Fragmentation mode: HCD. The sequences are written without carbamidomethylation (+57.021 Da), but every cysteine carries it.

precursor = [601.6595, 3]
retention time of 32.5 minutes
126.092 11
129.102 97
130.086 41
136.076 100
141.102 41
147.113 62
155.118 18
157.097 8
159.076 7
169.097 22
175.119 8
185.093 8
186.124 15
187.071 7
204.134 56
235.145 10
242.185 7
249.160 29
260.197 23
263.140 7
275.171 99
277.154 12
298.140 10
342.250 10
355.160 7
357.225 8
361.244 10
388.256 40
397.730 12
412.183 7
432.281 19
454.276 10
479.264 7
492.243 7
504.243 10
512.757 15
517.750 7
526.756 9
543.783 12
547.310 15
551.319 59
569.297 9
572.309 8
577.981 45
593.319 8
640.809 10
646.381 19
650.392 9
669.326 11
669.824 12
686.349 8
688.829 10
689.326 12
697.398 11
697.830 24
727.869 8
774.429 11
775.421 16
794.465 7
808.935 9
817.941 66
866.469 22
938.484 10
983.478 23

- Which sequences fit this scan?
  APSLRPKDYEVDATLK (99%)

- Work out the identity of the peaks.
  136.076: immonium Y
129.102: y(1)-H2O
817.941: y(14)^2
147.113: y(1)
577.981: y(15)^3
130.086: y(1)-NH3
141.102: a(2)
260.197: y(2)
866.469: y(15)^2
169.097: b(2)
646.381: y(6)
432.281: y(4)
775.421: y(7)
547.310: y(5)
774.429: y(13)^2
361.244: y(3)
938.484: y(8)
454.276: int PSLR
504.243: int PKDY
808.935: y(14)-H2O^2
357.225: int SLR
686.349: b(12)^2
242.185: y(2)-H2O